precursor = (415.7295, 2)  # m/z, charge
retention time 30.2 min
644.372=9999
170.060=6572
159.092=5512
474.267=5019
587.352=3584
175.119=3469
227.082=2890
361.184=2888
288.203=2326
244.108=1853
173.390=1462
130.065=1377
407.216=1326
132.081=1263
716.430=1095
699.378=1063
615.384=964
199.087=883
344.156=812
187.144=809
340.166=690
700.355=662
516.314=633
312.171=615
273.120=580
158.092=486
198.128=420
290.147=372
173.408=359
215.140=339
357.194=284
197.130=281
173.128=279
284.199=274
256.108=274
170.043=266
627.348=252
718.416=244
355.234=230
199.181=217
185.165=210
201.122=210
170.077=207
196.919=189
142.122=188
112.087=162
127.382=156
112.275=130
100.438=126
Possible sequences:
1. WGLIADR: firm
PTMs: none; Theoretical neutral mass: 829.4446 Da; Mass error: -0.2 ppm; Explained intensity: 58%; Cleavages seen: 6 of 6; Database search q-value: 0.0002; Protein match: AIR carboxylase (FEAC_16430, A0A0D8FUC6); Observed mass: 829.444 Da; Order not fixed by the main ion series: none
Annotation:
- y6+, 644.37
- imm W, 159.09
- y4+, 474.27
- y5+, 587.35
- y1+, 175.12
- y3+, 361.18
- b2+, 244.11
- parent-NH3++, 407.22
- y3-NH3+, 344.16
- y2-NH3+, 273.12
- y1-NH3+, 158.09
- y2+, 290.15
- b3+, 357.19
- internal GLI, 284.20
- y6-NH3+, 627.35
- internal GLIA, 355.23
- imm R-NH3, 112.09

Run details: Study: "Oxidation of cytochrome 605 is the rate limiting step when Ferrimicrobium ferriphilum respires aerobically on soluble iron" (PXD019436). The material is from Ferrimicrobium acidiphilum DSM 19497. Recorded for this sample: run type: fraction series; strain: DSM 19497; material: cells; fraction: basic reverse phase fraction 10. Protease: trypsin. Tandem mass spectra were obtained on Orbitrap Fusion by means of HCD fragmentation.